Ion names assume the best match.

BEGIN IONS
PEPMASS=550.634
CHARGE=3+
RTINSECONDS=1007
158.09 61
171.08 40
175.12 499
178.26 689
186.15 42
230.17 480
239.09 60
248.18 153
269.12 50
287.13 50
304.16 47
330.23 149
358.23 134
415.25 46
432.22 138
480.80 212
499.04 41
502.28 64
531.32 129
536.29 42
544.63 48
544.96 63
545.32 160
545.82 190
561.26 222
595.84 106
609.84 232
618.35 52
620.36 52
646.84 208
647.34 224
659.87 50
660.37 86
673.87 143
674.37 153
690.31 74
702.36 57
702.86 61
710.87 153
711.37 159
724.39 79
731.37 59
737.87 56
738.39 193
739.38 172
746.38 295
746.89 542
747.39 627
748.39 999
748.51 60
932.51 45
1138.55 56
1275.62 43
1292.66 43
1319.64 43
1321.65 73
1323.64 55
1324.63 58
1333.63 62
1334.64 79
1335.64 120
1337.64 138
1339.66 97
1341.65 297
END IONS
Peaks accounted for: 175.12 [y1 +R], 304.16 [y2 +E], 432.22 [y3 +Q], 561.26 [y4 +E], 690.31 [y5 +E], 1292.66 [y9], 646.84 [y9++], 358.23 [b1 +(+229.16)-Q], 415.25 [b2 +G], 502.28 [b3 +S], 480.80 [b5++ +TK(+229.16)], 545.32 [b6++ +E], 609.84 [b7++ +E], 673.87 [b8++ +Q], 738.39 [b9++ +E], 158.09 [y1-NH3], 287.13 [y2-NH3], 330.23 [a1], 544.63 [precursor-H2O+++], 544.96 [precursor-NH3+++], 230.17 [cleaved tag], 545.82 [b6++ isotope], 647.34 [y9++ isotope], 674.37 [b8++ isotope]
First choice: (+229.16)-QGSTK(+229.16)EEQER - 99%
Modified residues: a TMT 6/10/11-plex tag on the N-terminus and a TMT 6/10/11-plex tag on K5
Calculated mass: 1648.8786 Da
Intensity explained: 39%
Backbone bonds with an ion: 8 of 9
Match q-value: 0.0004
Measured neutral mass: 1648.880 Da

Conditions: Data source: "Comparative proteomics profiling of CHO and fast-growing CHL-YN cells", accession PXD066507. organism=Cricetulus griseus. Experimental condition: tmt channels: CHO-K1-IgG cells, CHL-YN-IgG cells, lung tissue (triplicates); fraction: 23. Enzyme used for proteolysis: trypsin. The instrument in this experiment was Orbitrap Fusion Lumos; ions were fragmented by HCD.